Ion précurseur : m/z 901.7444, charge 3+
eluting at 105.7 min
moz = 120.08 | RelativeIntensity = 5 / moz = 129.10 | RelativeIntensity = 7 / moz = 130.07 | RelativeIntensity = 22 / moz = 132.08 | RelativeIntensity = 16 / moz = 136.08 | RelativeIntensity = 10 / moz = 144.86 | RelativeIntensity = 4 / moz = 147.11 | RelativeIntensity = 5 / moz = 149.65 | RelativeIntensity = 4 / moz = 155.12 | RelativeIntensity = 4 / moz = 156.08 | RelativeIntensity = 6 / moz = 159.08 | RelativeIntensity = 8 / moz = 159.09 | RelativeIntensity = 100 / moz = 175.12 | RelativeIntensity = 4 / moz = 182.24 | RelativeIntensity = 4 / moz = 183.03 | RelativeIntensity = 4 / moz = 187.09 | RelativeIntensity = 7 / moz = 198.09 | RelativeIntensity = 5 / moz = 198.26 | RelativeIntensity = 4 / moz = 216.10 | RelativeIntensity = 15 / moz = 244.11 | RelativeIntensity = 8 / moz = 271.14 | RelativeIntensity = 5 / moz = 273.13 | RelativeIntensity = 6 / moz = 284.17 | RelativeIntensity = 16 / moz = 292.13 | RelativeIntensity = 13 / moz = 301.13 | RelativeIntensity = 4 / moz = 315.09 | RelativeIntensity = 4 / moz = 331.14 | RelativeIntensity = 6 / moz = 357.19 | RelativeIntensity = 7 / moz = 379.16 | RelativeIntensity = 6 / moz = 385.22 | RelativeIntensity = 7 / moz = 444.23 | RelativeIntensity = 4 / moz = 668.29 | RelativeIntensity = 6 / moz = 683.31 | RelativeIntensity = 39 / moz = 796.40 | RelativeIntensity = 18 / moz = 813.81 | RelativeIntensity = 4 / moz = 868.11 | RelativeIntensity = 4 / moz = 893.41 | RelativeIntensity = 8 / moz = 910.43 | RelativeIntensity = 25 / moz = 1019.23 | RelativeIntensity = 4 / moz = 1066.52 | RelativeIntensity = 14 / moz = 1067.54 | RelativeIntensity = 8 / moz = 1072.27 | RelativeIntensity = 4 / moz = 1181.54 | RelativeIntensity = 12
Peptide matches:
1) LGWSQYQSTGNNWDGVNIGN(-17.03)GSTHK, outside chance, 35%
2) other, favoured, 65%
Assigned peaks: 129.10 y1-H2O, 136.08 immonium Y, 147.11 y1, 159.08 internal TG, 159.09 immonium W, 198.09 internal SQ-H2O, 216.10 internal SQ, 244.11 internal GW, 271.14 internal GVN, 284.17 y2, 292.13 internal QY, 301.13 internal NW, 331.14 internal GWS, 357.19 b3, 379.16 internal SQY, 385.22 y3, 683.31 y7, 796.40 y8, 893.41 y9-NH3, 910.43 y9, 1066.52 y11, 1181.54 y12

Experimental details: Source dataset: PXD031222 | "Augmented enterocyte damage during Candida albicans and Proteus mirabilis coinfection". Species in the dataset: Candida albicans and Proteus mirabilis HI4320. Peptides were produced with trypsin as the protease. Instrument | Q Exactive HF.